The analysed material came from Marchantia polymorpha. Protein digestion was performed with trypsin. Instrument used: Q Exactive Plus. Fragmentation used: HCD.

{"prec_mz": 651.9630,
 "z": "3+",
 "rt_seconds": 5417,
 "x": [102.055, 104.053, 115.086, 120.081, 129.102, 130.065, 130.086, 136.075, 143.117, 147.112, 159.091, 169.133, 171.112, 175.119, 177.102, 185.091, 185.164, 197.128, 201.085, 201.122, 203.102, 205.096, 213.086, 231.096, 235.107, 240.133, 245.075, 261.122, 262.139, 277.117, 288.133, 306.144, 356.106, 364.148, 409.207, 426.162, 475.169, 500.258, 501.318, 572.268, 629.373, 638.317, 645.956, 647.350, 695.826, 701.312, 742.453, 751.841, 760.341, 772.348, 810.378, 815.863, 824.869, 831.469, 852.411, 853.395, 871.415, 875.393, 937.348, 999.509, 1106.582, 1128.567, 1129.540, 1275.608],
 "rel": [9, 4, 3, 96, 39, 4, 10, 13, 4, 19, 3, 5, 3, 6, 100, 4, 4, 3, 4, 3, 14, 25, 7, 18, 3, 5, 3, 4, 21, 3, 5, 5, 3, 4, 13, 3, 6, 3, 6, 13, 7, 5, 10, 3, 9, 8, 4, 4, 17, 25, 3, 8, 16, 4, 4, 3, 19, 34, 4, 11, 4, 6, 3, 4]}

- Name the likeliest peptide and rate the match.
  GFTEEDFEKVAEYFDK, 99%

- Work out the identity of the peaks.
  y1 at 147.112, y2 at 262.139, y3 at 409.207, y4 at 572.268, y5 at 701.312, y6 at 772.348, y7 at 871.415, y8 at 999.509, y8(2+) at 500.258, y10(2+) at 638.317, y11(2+) at 695.826, y12(2+) at 760.341, y13(2+) at 824.869, y14(2+) at 875.393, b2 at 205.096, b3 at 306.144, y1-H2O at 129.102, y1-NH3 at 130.086, y12-NH3(2+) at 751.841, y13-H2O(2+) at 815.863, b3-H2O at 288.133, b8-H2O at 937.348, a2 at 177.102, p-H2O(3+) at 645.956, VA-CO internal at 143.117, VA internal at 171.112, AE internal at 201.085, TE-CO internal at 203.102, TE-H2O internal at 213.086, TE internal at 231.096, ED internal at 245.075, FE internal at 277.117, AEY internal at 364.148, YFD internal at 426.162, imm. E at 102.055, imm. F at 120.081, imm. Y at 136.075

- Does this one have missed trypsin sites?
  1, located after K9.

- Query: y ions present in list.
  y1, y2, y3, y4, y5, y6, y7, y8, y10, y11, y12, y13 and y14.

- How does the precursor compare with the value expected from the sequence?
  With a calculated m/z of 651.9633, the error comes to -0.4 ppm.